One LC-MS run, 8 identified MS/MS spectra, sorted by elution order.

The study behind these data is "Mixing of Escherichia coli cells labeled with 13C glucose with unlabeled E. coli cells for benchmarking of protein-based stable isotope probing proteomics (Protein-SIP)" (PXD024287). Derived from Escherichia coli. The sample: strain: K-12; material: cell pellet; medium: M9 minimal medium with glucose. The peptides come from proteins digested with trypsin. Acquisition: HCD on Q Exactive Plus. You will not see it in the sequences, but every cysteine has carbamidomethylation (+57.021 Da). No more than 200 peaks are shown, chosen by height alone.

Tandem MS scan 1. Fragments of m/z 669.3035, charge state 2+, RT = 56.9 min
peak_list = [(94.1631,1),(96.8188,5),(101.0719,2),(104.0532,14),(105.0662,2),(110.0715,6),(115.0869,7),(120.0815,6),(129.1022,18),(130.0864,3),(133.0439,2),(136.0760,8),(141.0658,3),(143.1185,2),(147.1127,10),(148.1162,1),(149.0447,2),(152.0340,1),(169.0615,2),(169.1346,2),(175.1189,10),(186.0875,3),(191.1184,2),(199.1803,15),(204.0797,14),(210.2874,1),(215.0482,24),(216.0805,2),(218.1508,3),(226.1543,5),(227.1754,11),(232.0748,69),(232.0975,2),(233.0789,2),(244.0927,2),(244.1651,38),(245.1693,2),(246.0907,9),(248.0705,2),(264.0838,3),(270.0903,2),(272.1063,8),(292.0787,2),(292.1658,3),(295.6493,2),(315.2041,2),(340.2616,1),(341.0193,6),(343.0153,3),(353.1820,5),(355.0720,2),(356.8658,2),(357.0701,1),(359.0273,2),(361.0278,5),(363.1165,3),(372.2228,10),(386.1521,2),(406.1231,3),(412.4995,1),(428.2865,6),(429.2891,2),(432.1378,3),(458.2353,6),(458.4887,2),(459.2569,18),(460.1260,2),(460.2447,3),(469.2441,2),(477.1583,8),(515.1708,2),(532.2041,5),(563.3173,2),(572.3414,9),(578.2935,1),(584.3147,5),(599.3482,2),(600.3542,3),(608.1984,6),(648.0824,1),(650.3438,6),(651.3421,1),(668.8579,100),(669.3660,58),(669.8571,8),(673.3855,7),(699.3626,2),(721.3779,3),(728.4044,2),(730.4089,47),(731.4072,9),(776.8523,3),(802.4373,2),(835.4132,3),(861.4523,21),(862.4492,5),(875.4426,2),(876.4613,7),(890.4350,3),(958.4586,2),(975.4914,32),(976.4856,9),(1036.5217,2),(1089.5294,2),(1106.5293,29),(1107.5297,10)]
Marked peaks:
b2	232.0748
y8	730.4089
y2	244.1651
y10	975.4914
y11	1106.5293
y9	861.4523
y1-H2O	129.1022
y5	459.2569
a2	204.0797
imm. M	104.0532
y1	147.1127
y4	372.2228
y11+i	1107.5297
y6	572.3414
y8+i	731.4072
internal-MN	246.0907
b4	477.1583
y7	673.3855
b5	608.1984
y9+i	862.4492
y2-H2O	226.1543
b3	363.1165
internal-CMN	406.1231
y1-NH3	130.0864
internal-CM-CO	264.0838
y3	315.2041
b2+i	233.0789
b4-NH3	460.1260
imm. C(cam)	133.0439
y10-NH3	958.4586
internal-CM	292.0787
y2+i	245.1693
y1+i	148.1162
Proposed sequence: ACMNMGTLSGAPK, very high
Protein's organism: Escherichia coli; Precursor neutral mass: 1336.592 Da

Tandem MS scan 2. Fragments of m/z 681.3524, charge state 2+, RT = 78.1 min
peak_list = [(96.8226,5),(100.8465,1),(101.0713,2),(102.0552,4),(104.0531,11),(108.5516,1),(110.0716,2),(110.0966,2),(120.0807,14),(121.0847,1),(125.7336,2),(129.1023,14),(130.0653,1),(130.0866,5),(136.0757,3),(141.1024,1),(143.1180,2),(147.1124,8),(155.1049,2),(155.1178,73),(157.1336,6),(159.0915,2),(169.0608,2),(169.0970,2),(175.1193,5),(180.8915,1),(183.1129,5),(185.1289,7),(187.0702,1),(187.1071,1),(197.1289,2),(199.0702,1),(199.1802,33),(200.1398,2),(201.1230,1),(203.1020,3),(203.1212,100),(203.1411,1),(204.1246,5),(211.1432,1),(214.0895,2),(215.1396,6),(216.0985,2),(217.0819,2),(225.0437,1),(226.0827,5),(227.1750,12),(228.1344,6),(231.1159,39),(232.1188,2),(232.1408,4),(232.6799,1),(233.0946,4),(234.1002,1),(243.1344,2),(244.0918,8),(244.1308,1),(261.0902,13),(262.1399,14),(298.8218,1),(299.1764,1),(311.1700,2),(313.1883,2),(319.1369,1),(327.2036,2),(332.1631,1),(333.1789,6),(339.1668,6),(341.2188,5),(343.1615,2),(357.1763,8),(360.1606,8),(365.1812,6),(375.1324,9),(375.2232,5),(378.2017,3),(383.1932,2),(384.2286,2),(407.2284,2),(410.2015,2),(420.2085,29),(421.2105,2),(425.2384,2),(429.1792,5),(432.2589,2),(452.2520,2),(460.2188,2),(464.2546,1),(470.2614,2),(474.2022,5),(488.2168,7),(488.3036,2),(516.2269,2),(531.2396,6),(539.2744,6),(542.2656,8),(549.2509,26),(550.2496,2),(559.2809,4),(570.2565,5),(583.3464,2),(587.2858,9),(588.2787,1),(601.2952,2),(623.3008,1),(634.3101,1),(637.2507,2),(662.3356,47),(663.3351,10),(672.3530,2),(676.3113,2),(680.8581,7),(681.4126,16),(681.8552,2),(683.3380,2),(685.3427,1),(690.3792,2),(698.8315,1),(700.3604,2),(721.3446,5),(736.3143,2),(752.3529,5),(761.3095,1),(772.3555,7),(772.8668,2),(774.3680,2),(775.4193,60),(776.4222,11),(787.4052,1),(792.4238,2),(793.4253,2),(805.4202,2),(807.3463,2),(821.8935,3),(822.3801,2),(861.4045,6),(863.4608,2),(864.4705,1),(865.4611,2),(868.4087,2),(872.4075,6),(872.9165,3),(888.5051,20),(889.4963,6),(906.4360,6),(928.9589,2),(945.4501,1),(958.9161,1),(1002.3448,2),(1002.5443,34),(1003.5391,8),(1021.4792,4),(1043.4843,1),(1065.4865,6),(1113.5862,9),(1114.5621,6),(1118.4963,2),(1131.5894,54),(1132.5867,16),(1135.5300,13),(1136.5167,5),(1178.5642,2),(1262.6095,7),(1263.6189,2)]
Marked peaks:
a2	203.1212
y7	775.4193
y10	1131.5894
y6	662.3356
b2	231.1159
y9	1002.5443
internal-LL-CO	199.1802
y4	420.2085
y5	549.2509
y8	888.5051
y10+i	1132.5867
y2	262.1399
y1-H2O	129.1023
internal-ME	261.0902
internal-LL	227.1750
y7+i	776.4222
imm. M	104.0531
y6+i	663.3351
b5	587.2858
y10-H2O	1113.5862
internal-MEN	375.1324
y1	147.1124
internal-EN	244.0918
y9+i	1003.5391
b3	360.1606
internal-ENL	357.1763
internal-MENL	488.2168
internal-NL	228.1344
internal-LE-CO	215.1396
y3	333.1789
y10-NH3	1114.5621
y5-H2O	531.2396
internal-ENL-H2O	339.1668
internal-EN-H2O	226.0827
b5-NH3	570.2565
internal-NLL	341.2188
a2+i	204.1246
y1-NH3	130.0866
b4	474.2022
internal-ME-CO	233.0946
imm. E	102.0552
y4+i	421.2105
precursor-H2O²⁺	672.3530
y5+i	550.2496
internal-ES	217.0819
internal-NL-CO	200.1398
b2+i	232.1188
b6-NH3	683.3380
internal-LE	243.1344
internal-ENLL	470.2614
internal-EN-CO	216.0985
y11-NH3²⁺	623.3008
internal-ES-H2O	199.0702
y2-H2O	244.1308
a3	332.1631
internal-AD	187.0702
internal-ME-CO+i	234.1002
Proposed sequence: VMENLLLESADK, very high
Protein's organism: Escherichia coli; Precursor neutral mass: 1360.690 Da

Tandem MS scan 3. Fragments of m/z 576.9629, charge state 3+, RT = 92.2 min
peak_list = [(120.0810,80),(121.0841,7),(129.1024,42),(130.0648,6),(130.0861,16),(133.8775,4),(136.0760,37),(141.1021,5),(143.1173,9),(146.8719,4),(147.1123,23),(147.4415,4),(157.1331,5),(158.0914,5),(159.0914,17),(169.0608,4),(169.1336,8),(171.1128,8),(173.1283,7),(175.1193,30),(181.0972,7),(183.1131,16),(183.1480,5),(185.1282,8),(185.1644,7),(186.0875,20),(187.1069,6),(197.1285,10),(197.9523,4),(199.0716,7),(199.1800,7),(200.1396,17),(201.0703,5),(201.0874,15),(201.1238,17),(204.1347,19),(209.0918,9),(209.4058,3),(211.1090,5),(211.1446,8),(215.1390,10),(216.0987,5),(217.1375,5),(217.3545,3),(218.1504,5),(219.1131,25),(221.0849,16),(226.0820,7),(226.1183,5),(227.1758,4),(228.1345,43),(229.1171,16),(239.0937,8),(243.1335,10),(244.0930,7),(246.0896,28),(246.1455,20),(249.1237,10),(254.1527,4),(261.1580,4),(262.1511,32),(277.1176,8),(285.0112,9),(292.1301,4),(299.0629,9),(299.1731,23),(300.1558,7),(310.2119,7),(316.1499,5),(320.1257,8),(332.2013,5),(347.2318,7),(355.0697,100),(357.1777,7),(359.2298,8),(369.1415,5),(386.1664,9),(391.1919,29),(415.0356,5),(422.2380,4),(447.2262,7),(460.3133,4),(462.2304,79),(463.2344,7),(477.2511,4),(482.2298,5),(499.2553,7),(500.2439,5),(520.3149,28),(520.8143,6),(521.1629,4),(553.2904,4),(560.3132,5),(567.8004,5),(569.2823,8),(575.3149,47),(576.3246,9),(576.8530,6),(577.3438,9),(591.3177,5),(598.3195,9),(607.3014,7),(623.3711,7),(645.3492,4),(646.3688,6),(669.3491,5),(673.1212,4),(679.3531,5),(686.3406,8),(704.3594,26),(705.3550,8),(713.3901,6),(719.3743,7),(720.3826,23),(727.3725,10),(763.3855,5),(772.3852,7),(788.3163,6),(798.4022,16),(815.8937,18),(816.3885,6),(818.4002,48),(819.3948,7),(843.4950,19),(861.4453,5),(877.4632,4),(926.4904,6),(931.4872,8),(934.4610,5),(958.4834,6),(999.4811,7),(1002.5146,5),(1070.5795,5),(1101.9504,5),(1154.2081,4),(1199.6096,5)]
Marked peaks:
y4	462.2304
y7	818.4002
y5	575.3149
b2	228.1345
y2	262.1511
y1	175.1193
y3	391.1919
y6	704.3594
b3	299.1731
a2	200.1396
b8	798.4022
internal-NAEA	386.1664
b6	598.3195
y8	931.4872
y6-H2O	686.3406
y4+i	463.2344
b5	499.2553
internal-EAV	300.1558
internal-LNE	357.1777
y11-NH3²⁺	607.3014
y1-NH3	158.0914
b5-NH3	482.2298
y9	1002.5146
b2-NH3	211.1090
Proposed sequence: LNAEAVEALNELAESR, very high
Protein's organism: Escherichia coli; Precursor neutral mass: 1727.867 Da

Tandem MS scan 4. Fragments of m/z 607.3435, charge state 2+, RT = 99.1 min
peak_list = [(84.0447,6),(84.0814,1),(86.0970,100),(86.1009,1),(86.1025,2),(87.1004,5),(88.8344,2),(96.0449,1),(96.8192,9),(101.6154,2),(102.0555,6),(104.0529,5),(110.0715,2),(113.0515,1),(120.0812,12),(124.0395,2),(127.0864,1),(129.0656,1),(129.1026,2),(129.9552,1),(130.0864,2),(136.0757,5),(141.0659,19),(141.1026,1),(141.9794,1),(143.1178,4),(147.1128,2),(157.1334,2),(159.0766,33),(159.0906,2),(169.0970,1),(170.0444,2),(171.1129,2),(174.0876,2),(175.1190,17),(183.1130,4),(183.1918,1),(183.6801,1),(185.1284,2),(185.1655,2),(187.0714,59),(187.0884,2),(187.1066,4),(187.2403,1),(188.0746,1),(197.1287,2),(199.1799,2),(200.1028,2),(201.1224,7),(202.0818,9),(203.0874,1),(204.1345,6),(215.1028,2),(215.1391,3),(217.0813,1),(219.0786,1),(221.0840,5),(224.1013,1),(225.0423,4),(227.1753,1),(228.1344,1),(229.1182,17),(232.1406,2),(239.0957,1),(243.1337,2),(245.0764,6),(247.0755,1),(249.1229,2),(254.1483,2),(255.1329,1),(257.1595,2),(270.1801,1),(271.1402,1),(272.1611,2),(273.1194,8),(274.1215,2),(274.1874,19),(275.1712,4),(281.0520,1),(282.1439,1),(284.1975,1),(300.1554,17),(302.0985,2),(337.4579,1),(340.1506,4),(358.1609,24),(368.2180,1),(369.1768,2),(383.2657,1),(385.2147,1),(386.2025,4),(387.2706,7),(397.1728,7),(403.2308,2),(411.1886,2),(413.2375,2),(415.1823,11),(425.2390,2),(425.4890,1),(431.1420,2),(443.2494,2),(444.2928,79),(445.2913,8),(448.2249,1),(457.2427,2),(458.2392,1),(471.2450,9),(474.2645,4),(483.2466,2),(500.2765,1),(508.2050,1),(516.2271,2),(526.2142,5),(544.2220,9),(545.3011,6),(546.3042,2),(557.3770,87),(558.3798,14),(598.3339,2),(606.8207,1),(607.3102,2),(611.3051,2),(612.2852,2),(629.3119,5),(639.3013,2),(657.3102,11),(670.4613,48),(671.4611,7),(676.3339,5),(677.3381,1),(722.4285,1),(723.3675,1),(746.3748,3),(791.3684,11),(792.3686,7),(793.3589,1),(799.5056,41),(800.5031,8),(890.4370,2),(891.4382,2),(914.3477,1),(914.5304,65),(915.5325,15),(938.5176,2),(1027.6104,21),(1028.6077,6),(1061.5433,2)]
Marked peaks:
imm. L/I	86.0970
y5	557.3770
y4	444.2928
y8	914.5304
b2	187.0714
y6	670.4613
y7	799.5056
a2	159.0766
internal-ELD	358.1609
y9	1027.6104
y2	274.1874
b3	300.1554
internal-LD	229.1182
y1	175.1190
y8+i	915.5325
y5+i	558.3798
b6	657.3102
b4	415.1823
b5	544.2220
internal-LDEI	471.2450
y7+i	800.5031
internal-LD-CO	201.1224
y6+i	671.4611
y3	387.2706
b4-H2O	397.1728
internal-DE	245.0764
imm. E-H2O	84.0447
imm. E	102.0555
y9+i	1028.6077
b5-H2O	526.2142
imm. L/I+i	87.1004
a6	629.3119
internal-ELD-H2O	340.1506
internal-IG-CO	143.1178
internal-EL-CO	215.1391
y2-NH3	257.1595
b6-H2O	639.3013
precursor-H2O²⁺	598.3339
a5	516.2271
internal-II-CO	199.1799
a3	272.1611
internal-IG	171.1129
internal-EL	243.1337
internal-EIIG	413.2375
internal-II	227.1753
b3-H2O	282.1439
internal-IGIV	383.2657
internal-DE-CO	217.0813
internal-GIV	270.1801
internal-IIG	284.1975
Proposed sequence: GELDEIIGIVR, very high
Protein's organism: Escherichia coli; Precursor neutral mass: 1212.672 Da

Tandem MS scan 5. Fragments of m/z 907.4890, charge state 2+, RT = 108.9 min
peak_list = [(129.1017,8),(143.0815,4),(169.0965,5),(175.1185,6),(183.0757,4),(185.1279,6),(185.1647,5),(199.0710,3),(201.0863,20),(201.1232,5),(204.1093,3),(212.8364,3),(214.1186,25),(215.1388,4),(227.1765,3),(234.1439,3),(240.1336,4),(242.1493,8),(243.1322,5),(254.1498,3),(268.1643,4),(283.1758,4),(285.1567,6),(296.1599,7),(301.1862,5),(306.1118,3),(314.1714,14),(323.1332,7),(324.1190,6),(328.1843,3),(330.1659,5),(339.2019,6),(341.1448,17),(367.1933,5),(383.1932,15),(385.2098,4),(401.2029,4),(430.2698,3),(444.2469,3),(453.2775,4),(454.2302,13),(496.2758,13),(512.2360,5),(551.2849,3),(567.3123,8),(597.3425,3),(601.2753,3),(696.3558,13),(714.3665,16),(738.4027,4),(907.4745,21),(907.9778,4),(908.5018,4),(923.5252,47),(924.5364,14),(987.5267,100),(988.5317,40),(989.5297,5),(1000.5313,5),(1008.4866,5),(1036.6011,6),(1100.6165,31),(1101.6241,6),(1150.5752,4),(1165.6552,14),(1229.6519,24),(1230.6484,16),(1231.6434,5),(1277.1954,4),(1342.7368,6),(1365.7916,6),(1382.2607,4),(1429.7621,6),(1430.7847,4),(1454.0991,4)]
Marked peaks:
y9	987.5267
y9-CH4SO	923.5252
y9+i	988.5317
y10	1100.6165
y11	1229.6519
b2	201.0863
y11+i	1230.6484
b7	714.3665
y11-CH4SO	1165.6552
y9-CH4SO+i	924.5364
b3	314.1714
b7-H2O	696.3558
b5-H2O	454.2302
b6-H2O	567.3123
b3-H2O	296.1599
y1	175.1185
y12	1342.7368
y13	1429.7621
y10+i	1101.6241
internal-AL	185.1279
internal-SLE	330.1659
internal-LE	243.1322
internal-SL	201.1232
b4-H2O	367.1933
y9+2i	989.5297
y11+2i	1231.6434
internal-ASLE	401.2029
internal-LE-CO	215.1388
b4	385.2098
b2-H2O	183.0757
internal-LI	227.1765
Proposed sequence: EALASLELPEGM(ox)GLIVR, very high
Protein's organism: Escherichia coli; Precursor neutral mass: 1812.963 Da

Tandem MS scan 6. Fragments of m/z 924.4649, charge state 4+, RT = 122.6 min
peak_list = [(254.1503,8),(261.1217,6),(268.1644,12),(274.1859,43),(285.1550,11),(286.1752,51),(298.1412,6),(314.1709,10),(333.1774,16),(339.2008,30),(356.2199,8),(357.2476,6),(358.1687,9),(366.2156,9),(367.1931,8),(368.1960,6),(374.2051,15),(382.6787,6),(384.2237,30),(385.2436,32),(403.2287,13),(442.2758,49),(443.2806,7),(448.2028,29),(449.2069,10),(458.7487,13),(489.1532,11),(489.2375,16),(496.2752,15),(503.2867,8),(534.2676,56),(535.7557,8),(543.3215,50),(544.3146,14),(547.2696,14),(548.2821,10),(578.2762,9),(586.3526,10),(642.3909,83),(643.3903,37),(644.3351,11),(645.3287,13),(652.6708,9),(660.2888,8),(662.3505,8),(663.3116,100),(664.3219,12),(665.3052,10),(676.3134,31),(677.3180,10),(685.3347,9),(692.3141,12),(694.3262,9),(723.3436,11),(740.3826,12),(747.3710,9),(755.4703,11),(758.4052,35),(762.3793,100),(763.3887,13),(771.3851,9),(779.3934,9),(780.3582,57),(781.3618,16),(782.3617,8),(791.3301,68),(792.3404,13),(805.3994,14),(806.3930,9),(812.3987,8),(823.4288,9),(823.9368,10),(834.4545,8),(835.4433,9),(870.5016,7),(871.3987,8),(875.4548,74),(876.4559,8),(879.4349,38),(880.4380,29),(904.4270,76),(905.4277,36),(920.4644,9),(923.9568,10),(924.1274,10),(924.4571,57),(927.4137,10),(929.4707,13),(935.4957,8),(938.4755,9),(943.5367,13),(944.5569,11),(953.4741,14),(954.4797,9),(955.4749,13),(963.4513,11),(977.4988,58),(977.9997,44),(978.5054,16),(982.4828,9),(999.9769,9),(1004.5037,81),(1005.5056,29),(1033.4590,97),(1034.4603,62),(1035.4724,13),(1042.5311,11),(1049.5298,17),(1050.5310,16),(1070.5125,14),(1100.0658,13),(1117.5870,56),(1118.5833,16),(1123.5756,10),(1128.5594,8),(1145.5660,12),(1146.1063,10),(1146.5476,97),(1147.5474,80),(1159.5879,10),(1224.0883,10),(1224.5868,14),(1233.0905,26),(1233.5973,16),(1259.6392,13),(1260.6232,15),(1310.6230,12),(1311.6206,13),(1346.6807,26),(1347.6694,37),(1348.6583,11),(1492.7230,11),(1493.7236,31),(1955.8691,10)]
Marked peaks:
y6	762.3793
y5	663.3116
y8	1004.5037
y7	875.4548
precursor⁴⁺	924.4571
y4	534.2676
y9	1117.5870
y2	274.1859
b4	384.2237
y8+i	1005.5056
b21²⁺	1233.0905
y9+i	1118.5833
b21²⁺+i	1233.5973
internal-PYI	374.2051
b21-H2O²⁺+i	1224.5868
y3	403.2287
y6+i	763.3887
b3	285.1550
b6	644.3351
b21-H2O²⁺	1224.0883
b4-H2O	366.2156
b4-NH3	367.1931
y7+i	876.4559
internal-GVP	254.1503
b8	870.5016
Proposed sequence: QVGVPYIIVFLNKCDMVDDEELLELVEMEVR, high
Protein's organism: Escherichia coli; Precursor neutral mass: 3693.830 Da

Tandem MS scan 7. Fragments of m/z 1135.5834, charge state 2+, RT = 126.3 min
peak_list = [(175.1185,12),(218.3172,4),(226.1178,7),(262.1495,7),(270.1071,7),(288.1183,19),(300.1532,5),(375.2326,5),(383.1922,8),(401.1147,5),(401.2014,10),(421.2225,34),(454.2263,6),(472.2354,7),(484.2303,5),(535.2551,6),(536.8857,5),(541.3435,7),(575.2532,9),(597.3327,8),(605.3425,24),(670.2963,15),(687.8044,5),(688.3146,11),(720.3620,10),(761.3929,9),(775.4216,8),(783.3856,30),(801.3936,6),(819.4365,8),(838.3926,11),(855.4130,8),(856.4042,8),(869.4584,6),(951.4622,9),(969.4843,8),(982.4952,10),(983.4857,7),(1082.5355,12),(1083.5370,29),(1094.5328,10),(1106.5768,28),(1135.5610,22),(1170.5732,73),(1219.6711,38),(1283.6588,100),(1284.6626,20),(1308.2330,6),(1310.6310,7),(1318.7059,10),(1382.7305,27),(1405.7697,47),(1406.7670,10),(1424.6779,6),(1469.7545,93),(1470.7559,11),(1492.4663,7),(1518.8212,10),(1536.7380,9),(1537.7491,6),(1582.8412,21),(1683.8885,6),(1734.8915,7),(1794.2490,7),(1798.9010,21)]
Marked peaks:
y11	1283.6588
y13	1469.7545
y10	1170.5732
y3	421.2225
b8-H2O	783.3856
y9	1083.5370
y10-CH4SO	1106.5768
y12	1382.7305
y5	605.3425
y14	1582.8412
y16	1798.9010
y11+i	1284.6626
b3	288.1183
b7-H2O	670.2963
y1	175.1185
y13+i	1470.7559
b7	688.3146
b4	401.2014
y6	720.3620
y8	982.4952
b4-H2O	383.1922
y7	819.4365
b10-H2O	969.4843
b3-H2O	270.1071
b5	472.2354
y5-CH4SO	541.3435
b8	801.3936
y15	1683.8885
b5-H2O	454.2263
internal-LAD	300.1532
Proposed sequence: GETLADTISVISTYVDAIVM(ox)R, very high
Protein's organism: Escherichia coli; Precursor neutral mass: 2269.152 Da

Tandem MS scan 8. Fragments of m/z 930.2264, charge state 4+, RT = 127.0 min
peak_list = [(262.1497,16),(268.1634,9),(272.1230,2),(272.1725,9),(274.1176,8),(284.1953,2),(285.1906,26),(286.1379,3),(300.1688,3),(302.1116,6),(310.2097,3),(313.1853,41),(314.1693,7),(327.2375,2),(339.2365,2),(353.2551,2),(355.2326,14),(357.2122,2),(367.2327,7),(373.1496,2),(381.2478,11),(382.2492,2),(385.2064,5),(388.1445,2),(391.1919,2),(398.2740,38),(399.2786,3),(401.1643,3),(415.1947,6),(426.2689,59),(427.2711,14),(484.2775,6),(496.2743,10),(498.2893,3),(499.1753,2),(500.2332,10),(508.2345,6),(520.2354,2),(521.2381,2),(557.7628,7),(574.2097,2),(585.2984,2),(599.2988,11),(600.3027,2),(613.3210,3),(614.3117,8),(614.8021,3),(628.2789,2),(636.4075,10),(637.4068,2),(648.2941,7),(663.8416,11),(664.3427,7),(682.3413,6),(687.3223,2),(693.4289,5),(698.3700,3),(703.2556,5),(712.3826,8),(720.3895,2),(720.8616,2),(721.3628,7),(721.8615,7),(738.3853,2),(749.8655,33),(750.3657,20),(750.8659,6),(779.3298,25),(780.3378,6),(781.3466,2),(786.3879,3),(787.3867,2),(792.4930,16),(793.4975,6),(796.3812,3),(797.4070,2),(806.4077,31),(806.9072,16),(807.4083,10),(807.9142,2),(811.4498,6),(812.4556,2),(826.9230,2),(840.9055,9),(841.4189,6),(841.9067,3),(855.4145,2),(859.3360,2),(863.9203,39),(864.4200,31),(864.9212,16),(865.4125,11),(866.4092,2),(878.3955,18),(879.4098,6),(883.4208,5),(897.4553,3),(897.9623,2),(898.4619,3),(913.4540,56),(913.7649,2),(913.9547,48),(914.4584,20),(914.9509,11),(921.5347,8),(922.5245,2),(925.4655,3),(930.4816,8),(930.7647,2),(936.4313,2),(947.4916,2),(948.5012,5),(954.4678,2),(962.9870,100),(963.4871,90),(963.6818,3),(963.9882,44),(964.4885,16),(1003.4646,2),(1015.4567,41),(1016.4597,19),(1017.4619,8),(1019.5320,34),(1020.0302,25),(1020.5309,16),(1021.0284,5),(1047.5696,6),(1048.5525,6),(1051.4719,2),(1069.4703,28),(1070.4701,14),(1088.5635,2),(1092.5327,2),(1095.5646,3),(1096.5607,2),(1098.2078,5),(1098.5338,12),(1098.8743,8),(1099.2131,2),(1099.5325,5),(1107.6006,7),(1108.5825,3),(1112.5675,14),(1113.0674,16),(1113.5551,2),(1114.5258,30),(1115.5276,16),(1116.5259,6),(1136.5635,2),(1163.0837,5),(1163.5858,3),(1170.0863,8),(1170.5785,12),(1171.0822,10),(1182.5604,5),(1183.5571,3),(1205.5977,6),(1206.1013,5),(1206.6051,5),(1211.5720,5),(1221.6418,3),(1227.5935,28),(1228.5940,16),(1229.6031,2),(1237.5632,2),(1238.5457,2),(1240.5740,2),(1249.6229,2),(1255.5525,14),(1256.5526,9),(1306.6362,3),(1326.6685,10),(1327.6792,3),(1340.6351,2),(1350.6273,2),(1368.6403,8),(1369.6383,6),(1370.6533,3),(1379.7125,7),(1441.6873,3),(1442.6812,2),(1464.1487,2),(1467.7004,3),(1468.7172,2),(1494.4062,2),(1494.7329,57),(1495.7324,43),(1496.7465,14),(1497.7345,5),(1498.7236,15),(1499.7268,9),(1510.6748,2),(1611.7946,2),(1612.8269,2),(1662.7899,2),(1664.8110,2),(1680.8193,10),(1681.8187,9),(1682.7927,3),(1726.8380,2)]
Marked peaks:
y17²⁺	962.9870
y17²⁺+i	963.4871
b5	426.2689
b16	1494.7329
y16²⁺	913.4540
y16²⁺+i	913.9547
y17²⁺+2i	963.9882
b16+i	1495.7324
b4	313.1853
y8	1015.4567
y15²⁺	863.9203
a5	398.2740
y18²⁺	1019.5320
y13²⁺	749.8655
y14²⁺	806.4077
y15²⁺+i	864.4200
y9	1114.5258
y10	1227.5935
a4	285.1906
y18²⁺+i	1020.0302
y6	779.3298
y16²⁺+2i	914.4584
y13²⁺+i	750.3657
y8+i	1016.4597
y7	878.3955
b9	792.4930
y19²⁺+i	1113.0674
y17²⁺+3i	964.4885
y14²⁺+i	806.9072
y2	262.1497
y18²⁺+2i	1020.5309
y10+i	1228.5940
y15²⁺+2i	864.9212
y9+i	1115.5276
y13	1498.7236
internal-AGLL	355.2326
y19²⁺	1112.5675
b5+i	427.2711
b16+2i	1496.7465
y30³⁺+i	1098.5338
y20²⁺+i	1170.5785
internal-GLLP	381.2478
y11²⁺	663.8416
b7	636.4075
y14²⁺+2i	807.4083
internal-PLGVE	496.2743
y11	1326.6685
y20²⁺+2i	1171.0822
b17	1680.8193
b17+i	1681.8187
internal-PLG	268.1634
y13+i	1499.7268
internal-WI-CO	272.1725
y20²⁺	1170.0863
y8+2i	1017.4619
y30³⁺+2i	1098.8743
internal-DW-CO	274.1176
b10	921.5347
y10²⁺	614.3117
b15	1379.7125
y12²⁺+i	721.8615
internal-PLGV	367.2327
internal-VVD	314.1693
y9²⁺	557.7628
b12	1107.6006
y11²⁺+i	664.3427
y5	648.2941
y12²⁺	721.3628
b9+i	793.4975
y8²⁺	508.2345
y6+i	780.3378
internal-DW	302.1116
y21²⁺	1205.5977
y13²⁺+2i	750.8659
y9+2i	1116.5259
internal-DWI	415.1947
y21²⁺+2i	1206.6051
internal-VDLG	385.2064
y30³⁺	1098.2078
y18²⁺+3i	1021.0284
y21²⁺+i	1206.1013
b8	693.4289
a5+i	399.2786
b13	1221.6418
y11+i	1327.6792
y12	1441.6873
internal-WI	300.1688
internal-DLGD	401.1643
internal-GVE	286.1379
y4	520.2354
y12+i	1442.6812
y10+2i	1229.6031
b7+i	637.4068
internal-GDV	272.1230
internal-GENS	388.1445
y14-H2O²⁺	797.4070
y30³⁺+3i	1099.2131
y17-NH3²⁺	954.4678
internal-GLLP+i	382.2492
y14²⁺+3i	807.9142
y14	1611.7946
internal-GLL	284.1953
y15-NH3²⁺	855.4145
y6+2i	781.3466
b17-H2O	1662.7899
internal-ADW	373.1496
y15	1726.8380
y3	391.1919
y4+i	521.2381
Proposed sequence: AAGLLPLGVEGENSADWIVVDLGDVIVHVMQEESR, very high
Protein's organism: Escherichia coli; Precursor neutral mass: 3716.876 Da